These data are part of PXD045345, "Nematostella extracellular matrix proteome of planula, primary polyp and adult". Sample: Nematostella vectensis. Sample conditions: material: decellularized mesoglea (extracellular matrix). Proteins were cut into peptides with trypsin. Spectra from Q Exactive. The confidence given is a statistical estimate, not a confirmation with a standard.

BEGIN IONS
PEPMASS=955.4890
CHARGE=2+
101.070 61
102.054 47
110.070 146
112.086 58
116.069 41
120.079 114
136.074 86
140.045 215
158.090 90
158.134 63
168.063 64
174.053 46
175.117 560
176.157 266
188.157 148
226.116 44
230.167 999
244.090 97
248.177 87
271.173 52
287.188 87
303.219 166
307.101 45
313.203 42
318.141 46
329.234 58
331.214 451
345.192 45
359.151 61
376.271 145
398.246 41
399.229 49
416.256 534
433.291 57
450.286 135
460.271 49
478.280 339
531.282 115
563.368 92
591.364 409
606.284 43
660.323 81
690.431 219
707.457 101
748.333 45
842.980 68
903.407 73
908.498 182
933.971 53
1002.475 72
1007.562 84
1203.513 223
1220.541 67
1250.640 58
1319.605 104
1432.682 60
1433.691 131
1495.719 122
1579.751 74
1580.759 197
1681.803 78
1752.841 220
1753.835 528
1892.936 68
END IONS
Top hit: (+229.16)-TFLVW(+31.99)VNEEDQLR [0.90]
Mods: a TMT 6/10/11-plex tag on the N-terminus and dioxidation on W5 | Elemental formula: C83[13C]4H133N20[15N]O27 | Theoretical neutral mass: 1908.9784 Da | Mass error: -7.8 ppm | Share of listed intensity explained: 63% | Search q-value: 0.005 | Measured neutral mass: 1908.963 Da | Order not shown by the fragments: N7-E8, Q11-L12
Fragment annotation: 101.070 immonium Q, 102.054 immonium E, 112.086 immonium R-NH3, 120.079 immonium F, 158.090 y1-NH3, 175.117 y1, 230.167 whole tag, 244.090 int NE, 271.173 y2-NH3, 303.219 a1, 318.141 int VW(+31.99), 331.214 b1, 398.246 y3-H2O, 399.229 y3-NH3, 416.256 y3, 450.286 a2, 460.271 b2-H2O, 478.280 b2, 531.282 y4, 563.368 a3, 591.364 b3, 660.323 y5, 690.431 b4, 903.407 y7, 908.498 b5, 1002.475 y8, 1007.562 b6, 1203.513 y9-NH3, 1220.541 y9, 1250.640 b8, 1319.605 y10, 1432.682 y11, 1579.751 y12